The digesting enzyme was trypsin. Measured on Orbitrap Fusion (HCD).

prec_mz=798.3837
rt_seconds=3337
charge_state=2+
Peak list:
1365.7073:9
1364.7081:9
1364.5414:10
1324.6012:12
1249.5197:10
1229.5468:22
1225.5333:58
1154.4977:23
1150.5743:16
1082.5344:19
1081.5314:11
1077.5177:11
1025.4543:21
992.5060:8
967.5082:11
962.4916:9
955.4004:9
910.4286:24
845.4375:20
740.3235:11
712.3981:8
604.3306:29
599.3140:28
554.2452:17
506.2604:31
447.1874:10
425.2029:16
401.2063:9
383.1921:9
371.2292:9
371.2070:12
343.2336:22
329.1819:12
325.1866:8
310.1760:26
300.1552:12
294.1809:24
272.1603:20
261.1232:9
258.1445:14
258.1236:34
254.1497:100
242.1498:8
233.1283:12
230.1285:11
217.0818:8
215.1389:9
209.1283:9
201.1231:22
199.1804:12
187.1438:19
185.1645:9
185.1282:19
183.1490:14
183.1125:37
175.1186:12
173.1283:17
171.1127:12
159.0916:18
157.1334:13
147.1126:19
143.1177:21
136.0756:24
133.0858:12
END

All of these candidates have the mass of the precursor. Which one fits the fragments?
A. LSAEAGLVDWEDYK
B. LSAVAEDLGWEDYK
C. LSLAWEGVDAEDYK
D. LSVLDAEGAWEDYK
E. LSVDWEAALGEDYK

The answer is B, LSAVAEDLGWEDYK. b and y ion matches: 9 for A, 13 for B, 7 for C, 6 for D and 5 for E.

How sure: firm, 99%
Annotation: 254.1497 [b3-H2O] | 1225.5333 [y10] | 183.1125 [b2-H2O] | 310.1760 [y2] | 910.4286 [y7] | 136.0756 [imm Y] | 1154.4977 [y9] | 343.2336 [a4] | 201.1231 [b2] | 1025.4543 [y8] | 143.1177 [AV-CO internal] | 272.1603 [b3] | 147.1126 [y1] | 159.0916 [imm W] | 173.1283 [a2] | 554.2452 [y4] | 425.2029 [y3] | 258.1445 [SAV internal] | 300.1552 [VAE internal] | 171.1127 [AV internal] | 329.1819 [SAVA internal] | 1324.6012 [y11] | 740.3235 [y5] | 371.2292 [b4] | 242.1498 [AVA internal]